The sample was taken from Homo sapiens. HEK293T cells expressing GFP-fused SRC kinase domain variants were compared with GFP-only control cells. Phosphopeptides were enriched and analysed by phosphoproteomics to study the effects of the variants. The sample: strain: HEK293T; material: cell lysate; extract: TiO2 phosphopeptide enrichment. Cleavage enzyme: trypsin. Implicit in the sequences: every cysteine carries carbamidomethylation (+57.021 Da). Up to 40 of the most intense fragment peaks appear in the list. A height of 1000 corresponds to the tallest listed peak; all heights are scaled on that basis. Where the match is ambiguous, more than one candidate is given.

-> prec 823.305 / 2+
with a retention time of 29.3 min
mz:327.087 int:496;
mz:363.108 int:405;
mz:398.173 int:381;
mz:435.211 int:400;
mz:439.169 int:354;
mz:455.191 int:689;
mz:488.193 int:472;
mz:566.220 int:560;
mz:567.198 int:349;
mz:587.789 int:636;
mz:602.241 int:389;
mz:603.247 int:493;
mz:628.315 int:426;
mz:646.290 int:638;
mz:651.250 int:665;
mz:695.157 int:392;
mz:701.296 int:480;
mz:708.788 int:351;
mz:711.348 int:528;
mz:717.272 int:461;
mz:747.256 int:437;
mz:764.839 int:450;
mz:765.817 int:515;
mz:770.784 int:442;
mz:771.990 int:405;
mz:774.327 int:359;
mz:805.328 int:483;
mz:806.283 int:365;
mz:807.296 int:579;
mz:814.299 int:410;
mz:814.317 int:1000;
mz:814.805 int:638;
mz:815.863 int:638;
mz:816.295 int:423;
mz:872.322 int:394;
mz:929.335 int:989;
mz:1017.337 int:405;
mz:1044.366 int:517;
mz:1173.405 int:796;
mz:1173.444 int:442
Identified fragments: y5+ = 872.322 | y6+ = 929.335 | y7+ = 1044.366 | y8+ = 1173.405 | y9++ = 651.250 | b5+ = 602.241 | b6+ = 717.272 | b4-H2O+ = 455.191 | parent-H3PO4++ = 774.327 | parent-H2O++ = 814.299 | parent-H2O++ isotope = 814.805
Possible peptides: {"DNDKEDGCFY(ph)FR": "high"}
Theoretical neutral mass: 1644.5916 Da
Explained intensity: 31%
Bonds covered: 5 of 11
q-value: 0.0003
Species: Homo sapiens
Observed mass: 1644.595 Da
Residues the ladder does not order: D1-D3, C8-R12